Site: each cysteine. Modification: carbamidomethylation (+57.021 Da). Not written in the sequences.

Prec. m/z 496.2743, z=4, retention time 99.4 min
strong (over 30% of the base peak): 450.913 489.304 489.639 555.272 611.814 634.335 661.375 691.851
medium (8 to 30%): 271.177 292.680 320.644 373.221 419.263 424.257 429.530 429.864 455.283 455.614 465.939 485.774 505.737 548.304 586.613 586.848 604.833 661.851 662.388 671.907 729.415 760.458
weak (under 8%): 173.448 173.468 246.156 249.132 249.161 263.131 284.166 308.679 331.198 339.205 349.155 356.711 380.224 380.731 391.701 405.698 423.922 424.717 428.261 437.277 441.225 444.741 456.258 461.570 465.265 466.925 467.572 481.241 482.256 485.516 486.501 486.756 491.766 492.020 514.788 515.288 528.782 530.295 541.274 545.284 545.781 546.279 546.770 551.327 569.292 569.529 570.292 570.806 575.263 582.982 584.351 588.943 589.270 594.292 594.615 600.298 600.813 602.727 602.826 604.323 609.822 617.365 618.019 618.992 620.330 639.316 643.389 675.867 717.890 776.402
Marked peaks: -
Candidates: not identified
Neutral mass: 1981.068 Da

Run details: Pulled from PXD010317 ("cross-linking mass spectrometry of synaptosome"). The sample was taken from Mus musculus. The sample: run type: fraction series; strain: C57BL/6; material: cerebellum; extract: synaptosome fraction; treatment: DSSO cross-linking; fraction: SCX fraction 19. Peptides were produced with trypsin as the protease. Run on LTQ Orbitrap Elite, fragmented with CID.